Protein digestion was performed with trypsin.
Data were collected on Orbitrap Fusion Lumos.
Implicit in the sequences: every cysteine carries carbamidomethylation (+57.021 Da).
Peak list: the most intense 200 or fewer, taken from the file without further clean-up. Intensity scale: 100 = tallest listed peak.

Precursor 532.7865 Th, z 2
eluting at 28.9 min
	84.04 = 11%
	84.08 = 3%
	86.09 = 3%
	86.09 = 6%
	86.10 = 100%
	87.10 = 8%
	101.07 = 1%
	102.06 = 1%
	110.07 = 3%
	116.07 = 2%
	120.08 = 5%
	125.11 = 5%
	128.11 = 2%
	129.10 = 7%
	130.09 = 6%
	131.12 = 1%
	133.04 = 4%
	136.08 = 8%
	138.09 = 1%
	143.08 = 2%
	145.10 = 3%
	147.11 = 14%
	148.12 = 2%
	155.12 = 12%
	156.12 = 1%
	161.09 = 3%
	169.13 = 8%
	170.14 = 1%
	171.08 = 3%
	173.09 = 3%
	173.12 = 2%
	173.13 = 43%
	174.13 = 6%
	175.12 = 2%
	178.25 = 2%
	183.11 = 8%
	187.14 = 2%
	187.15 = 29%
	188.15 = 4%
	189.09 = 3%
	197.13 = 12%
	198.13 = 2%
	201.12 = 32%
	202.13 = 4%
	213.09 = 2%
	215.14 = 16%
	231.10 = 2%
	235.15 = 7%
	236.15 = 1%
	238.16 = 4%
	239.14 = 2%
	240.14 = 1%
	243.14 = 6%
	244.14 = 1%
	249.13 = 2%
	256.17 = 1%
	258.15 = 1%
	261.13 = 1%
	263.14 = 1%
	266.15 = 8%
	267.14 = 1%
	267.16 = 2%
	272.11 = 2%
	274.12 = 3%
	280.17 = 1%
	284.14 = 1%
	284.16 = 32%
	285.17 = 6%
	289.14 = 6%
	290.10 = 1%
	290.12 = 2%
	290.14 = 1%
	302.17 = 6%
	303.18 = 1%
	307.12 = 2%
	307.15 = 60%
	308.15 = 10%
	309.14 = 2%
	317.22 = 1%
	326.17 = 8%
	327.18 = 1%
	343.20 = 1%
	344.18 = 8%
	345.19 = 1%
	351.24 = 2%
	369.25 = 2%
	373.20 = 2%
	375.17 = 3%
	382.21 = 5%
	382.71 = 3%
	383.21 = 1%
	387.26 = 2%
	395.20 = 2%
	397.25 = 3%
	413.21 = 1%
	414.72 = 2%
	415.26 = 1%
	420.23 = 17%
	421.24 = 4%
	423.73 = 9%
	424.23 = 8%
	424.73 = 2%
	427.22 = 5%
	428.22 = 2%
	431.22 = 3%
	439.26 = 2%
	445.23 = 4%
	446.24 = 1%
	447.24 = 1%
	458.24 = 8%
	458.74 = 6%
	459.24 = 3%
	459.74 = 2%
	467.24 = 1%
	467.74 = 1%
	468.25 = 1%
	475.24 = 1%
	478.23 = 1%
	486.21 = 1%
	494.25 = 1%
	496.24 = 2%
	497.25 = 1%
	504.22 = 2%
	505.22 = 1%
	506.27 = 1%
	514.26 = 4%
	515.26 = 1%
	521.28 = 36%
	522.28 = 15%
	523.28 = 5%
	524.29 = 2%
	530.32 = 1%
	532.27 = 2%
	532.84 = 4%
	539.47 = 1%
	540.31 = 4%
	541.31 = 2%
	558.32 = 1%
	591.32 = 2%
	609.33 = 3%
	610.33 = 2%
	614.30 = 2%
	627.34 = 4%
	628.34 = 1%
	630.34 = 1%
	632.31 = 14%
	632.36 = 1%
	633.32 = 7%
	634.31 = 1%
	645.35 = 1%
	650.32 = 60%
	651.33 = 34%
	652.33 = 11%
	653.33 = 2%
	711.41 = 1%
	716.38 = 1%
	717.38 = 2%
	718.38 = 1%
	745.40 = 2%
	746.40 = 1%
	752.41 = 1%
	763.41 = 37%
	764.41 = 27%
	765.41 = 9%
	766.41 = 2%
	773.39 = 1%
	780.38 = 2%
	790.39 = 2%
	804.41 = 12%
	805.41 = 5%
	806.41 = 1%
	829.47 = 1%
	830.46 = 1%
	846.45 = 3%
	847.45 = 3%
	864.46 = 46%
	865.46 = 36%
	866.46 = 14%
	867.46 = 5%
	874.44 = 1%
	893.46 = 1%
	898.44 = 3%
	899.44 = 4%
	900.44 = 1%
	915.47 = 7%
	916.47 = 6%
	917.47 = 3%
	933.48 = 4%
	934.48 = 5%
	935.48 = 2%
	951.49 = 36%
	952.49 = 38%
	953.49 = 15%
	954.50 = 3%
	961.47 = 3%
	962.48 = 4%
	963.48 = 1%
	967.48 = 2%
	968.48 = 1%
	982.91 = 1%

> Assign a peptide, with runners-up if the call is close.
LSTLETICK (confidence 99%)

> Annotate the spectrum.
147.11 (y1); 307.15 (y2); 420.23 (y3); 521.28 (y4); 650.32 (y5); 763.41 (y6); 382.21 (y6^2+); 864.46 (y7); 951.49 (y8); 201.12 (b2); 302.17 (b3); 415.26 (b4); 645.35 (b6); 129.10 (y1-H2O); 130.09 (y1-NH3); 289.14 (y2-H2O); 290.12 (y2-NH3); 632.31 (y5-H2O); 745.40 (y6-H2O); 373.20 (y6-H2O^2+); 846.45 (y7-H2O); 423.73 (y7-H2O^2+); 933.48 (y8-H2O); 467.24 (y8-H2O^2+); 183.11 (b2-H2O); 284.16 (b3-H2O); 397.25 (b4-H2O); 627.34 (b6-H2O); 173.13 (a2); 387.26 (a4); 161.09 (ST-CO internal); 171.08 (ST-H2O internal); 187.15 (TL-CO internal); 189.09 (ST internal); 197.13 (TL-H2O internal); 213.09 (ET-H2O internal); 215.14 (TL internal); 231.10 (ET internal); 243.14 (LE internal); 274.12 (IC internal); 326.17 (TLE-H2O internal); 344.18 (TLE internal); 375.17 (TIC internal); 431.22 (STLE internal); 445.23 (TLET internal); 504.22 (ETIC internal); 84.04 (imm. E-H2O); 84.08 (imm. K-NH3); 86.10 (imm. L/I); 102.06 (imm. E); 133.04 (imm. C(cam)); 87.10 (imm. L/I isotope); 148.12 (y1 isotope); 174.13 (a2 isotope); 188.15 (TL-CO internal isotope); 198.13 (TL-H2O internal isotope); 202.13 (b2 isotope); 244.14 (LE internal isotope); 285.17 (b3-H2O isotope); 290.14 (y2-H2O isotope); 303.18 (b3 isotope); 308.15 (y2 isotope); 327.18 (TLE-H2O internal isotope); 345.19 (TLE internal isotope); 382.71 (y6^2+ isotope); 421.24 (y3 isotope); 424.23 (y7-H2O^2+ isotope); 424.73 (y7-H2O^2+ 2nd isotope); 446.24 (TLET internal isotope); 505.22 (ETIC internal isotope); 522.28 (y4 isotope); 523.28 (y4 2nd isotope); 524.29 (y4 3rd isotope); 628.34 (b6-H2O isotope); 633.32 (y5-H2O isotope); 651.33 (y5 isotope); 652.33 (y5 2nd isotope); 653.33 (y5 3rd isotope); 746.40 (y6-H2O isotope); 764.41 (y6 isotope); 765.41 (y6 2nd isotope); 847.45 (y7-H2O isotope); 865.46 (y7 isotope); 866.46 (y7 2nd isotope); 867.46 (y7 3rd isotope); 934.48 (y8-H2O isotope); 935.48 (y8-H2O 2nd isotope); 952.49 (y8 isotope); 953.49 (y8 2nd isotope); 954.50 (y8 3rd isotope)

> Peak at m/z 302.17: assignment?
m/z 302.17 is labelled b3, which refers to the first 3 residues (LST), charge 1+.

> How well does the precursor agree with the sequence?
Taking 532.7864 as the calculated m/z, the error equals +0.1 ppm.

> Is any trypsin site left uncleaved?
It has none.